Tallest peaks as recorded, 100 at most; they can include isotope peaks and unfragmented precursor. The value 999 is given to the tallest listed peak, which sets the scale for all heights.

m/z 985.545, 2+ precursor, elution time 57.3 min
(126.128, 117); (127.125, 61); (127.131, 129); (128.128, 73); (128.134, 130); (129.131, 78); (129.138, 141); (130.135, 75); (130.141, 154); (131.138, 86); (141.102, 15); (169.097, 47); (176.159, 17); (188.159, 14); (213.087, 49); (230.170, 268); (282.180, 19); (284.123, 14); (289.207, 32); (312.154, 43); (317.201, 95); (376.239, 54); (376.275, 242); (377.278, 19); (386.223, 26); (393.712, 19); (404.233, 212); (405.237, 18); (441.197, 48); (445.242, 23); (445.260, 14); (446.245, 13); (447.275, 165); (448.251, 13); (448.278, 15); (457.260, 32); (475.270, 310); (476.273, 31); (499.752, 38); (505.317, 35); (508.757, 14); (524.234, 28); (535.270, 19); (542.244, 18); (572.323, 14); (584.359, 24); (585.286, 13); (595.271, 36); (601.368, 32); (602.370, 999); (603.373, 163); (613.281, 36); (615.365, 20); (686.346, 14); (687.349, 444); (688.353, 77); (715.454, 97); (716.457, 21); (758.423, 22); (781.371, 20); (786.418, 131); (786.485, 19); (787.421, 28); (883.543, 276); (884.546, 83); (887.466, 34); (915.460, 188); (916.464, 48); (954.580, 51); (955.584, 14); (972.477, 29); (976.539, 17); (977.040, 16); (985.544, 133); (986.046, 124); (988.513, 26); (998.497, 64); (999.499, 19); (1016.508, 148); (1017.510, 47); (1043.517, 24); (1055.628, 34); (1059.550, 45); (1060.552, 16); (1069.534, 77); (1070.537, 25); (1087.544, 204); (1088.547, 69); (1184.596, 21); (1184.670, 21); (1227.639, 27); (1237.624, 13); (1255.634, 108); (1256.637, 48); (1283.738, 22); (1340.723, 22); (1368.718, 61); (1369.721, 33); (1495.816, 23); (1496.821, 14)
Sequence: [TMT6plex]-SSAPDVETAPAIPEK[TMT6plex]
ID confidence: confident, 99%
Other candidates: none
Modifications: a TMT 6/10/11-plex tag on the N-terminus and a TMT 6/10/11-plex tag on K15; Calculated mass: 1969.0774 Da; Matched intensity: 95%; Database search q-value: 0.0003; Protein: Protein bangles and beads (bnb, P29746); Protein's organism: Drosophila melanogaster; Measured neutral mass: 1969.075 Da; Order taken from the database: none
What each peak is: 126.128: tag reporter | 127.125: tag reporter | 127.131: tag reporter | 128.128: tag reporter | 128.134: tag reporter | 129.131: tag reporter | 129.138: tag reporter | 130.135: tag reporter | 130.141: tag reporter | 131.138: tag reporter | 141.102: int(AP-CO) | 169.097: int(AP) | 213.087: int(PD) | 230.170: whole tag | 282.180: int(PAI) | 284.123: int(APD) | 289.207: a1 | 312.154: int(PDV) | 317.201: b1 | 376.239: a2 | 376.275: y1 | 377.278: y1 13C | 386.223: b2-H2O | 404.233: b2 | 405.237: b2 13C | 441.197: int(PDVE) | 447.275: a3 | 448.278: a3 13C | 457.260: b3-H2O | 475.270: b3 | 476.273: b3 13C | 505.317: y2 | 542.244: int(PDVET) | 572.323: b4 | 584.359: y3-H2O | 602.370: y3 | 603.373: y3 13C | 613.281: int(PDVETA) | 687.349: b5 | 688.353: b5 13C | 715.454: y4 | 716.457: y4 13C | 758.423: a6 | 786.418: b6 | 786.485: y5 | 787.421: b6 13C | 883.543: y6 | 884.546: y6 13C | 887.466: a7 | 915.460: b7 | 916.464: b7 13C | 954.580: y7 | 955.584: y7 13C | 976.539: p-H2O 2+ | 977.040: p-H2O 2+ 13C | 985.544: p 2+ | 986.046: p 2+ 13C | 988.513: a8 | 998.497: b8-H2O | 999.499: b8-H2O 13C | 1016.508: b8 | 1017.510: b8 13C | 1055.628: y8 | 1059.550: a9 | 1060.552: a9 13C | 1069.534: b9-H2O | 1070.537: b9-H2O 13C | 1087.544: b9 | 1088.547: b9 13C | 1184.596: b10 | 1184.670: y9 | 1227.639: a11 | 1237.624: b11-H2O | 1255.634: b11 | 1256.637: b11 13C | 1283.738: y10 | 1340.723: a12 | 1368.718: b12 | 1369.721: b12 13C | 1495.816: y12 | 1496.821: y12 13C

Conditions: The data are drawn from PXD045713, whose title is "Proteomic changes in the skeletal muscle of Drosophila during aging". Organism(s): Drosophila melanogaster. Sample conditions: run type: fraction series; strain: w1118; material: thorax (skeletal muscle), male; mixed conditions: age 1 week and 8 weeks; fraction: 4. Cleavage enzyme: trypsin. Note that the data were acquired on Orbitrap Fusion with HCD fragmentation.